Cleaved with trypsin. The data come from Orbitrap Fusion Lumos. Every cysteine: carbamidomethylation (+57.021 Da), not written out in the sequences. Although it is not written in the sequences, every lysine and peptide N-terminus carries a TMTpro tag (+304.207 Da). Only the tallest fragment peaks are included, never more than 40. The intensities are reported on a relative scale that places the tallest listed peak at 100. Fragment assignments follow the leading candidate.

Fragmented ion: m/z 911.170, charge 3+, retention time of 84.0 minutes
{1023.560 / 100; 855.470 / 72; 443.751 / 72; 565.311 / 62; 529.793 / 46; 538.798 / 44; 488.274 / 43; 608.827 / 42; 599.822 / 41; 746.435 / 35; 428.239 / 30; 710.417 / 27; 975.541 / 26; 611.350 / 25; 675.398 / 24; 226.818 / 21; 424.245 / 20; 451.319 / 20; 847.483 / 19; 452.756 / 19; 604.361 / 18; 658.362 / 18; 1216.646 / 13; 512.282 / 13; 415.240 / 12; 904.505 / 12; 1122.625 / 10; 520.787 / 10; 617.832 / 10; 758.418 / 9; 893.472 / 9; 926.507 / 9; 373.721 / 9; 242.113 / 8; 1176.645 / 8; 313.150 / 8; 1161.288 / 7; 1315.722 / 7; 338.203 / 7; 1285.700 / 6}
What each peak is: 428.239 is y4++, 451.319 is y1, 512.282 is y6++, 604.361 is b3, 611.350 is y2, 675.398 is b4, 746.435 is b5, 758.418 is y3, 847.483 is b6, 855.470 is y4, 904.505 is b7, 926.507 is y5, 975.541 is b8, 1023.560 is y6, 1122.625 is y7, 1216.646 is b11-H2O, 1285.700 is y8, 1315.722 is b12-H2O
Match: EAVAATGATASVIYVPAPFCK (99%)
PTMs: only the fixed ones
Chemical formula: C112[13C]14H201N25[15N]4O35S
Calculated monoisotopic mass: 2730.4912 Da
Intensity explained: 45%
Observed mass: 2730.488 Da
Order taken from the database: E1-V3, T9-I13